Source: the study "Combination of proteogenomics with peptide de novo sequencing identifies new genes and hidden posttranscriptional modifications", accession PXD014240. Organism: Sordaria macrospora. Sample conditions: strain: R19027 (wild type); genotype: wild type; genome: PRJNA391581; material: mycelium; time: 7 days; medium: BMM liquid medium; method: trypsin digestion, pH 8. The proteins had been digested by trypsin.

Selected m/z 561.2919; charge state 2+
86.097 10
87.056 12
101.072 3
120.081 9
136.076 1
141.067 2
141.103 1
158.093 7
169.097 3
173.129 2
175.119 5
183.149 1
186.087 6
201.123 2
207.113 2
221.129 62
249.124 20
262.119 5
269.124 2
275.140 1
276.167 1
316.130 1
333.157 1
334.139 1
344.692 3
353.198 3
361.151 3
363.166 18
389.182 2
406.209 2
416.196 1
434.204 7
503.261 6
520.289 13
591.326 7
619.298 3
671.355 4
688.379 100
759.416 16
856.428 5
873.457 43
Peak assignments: 175.12 (y(1)), 276.17 (y(2)), 520.29 (y(4)), 591.33 (y(5)), 688.38 (y(6)), 344.69 (y(6)++), 759.42 (y(7)), 873.46 (y(8)), 249.12 (b(2)), 363.17 (b(3)), 434.20 (b(4)), 158.09 (y(1)-NH3), 406.21 (y(3)-NH3), 503.26 (y(4)-NH3), 671.36 (y(6)-NH3), 856.43 (y(8)-NH3), 416.20 (b(4)-H2O), 221.13 (a(2)), 141.10 (internal AP-CO), 169.10 (internal AP), 186.09 (internal NA), 262.12 (internal FN), 333.16 (internal FNA), 87.06 (imm N), 120.08 (imm F)
Ranked matches:
* TFNAPAPFTR, probability 99%
Mods: none
Chemical formula: C52H76N14O14
Precursor mass error: +2.4 ppm
Intensity explained: 91%
Bonds covered: 7 of 9
Protein match: Mesaconyl-C4 CoA hydratase (SMACR_00285, A0A8S9A5T9)
Position in protein: 142-151
Neutral mass: 1120.569 Da
Order not shown by the fragments: T1-F2, P7-F8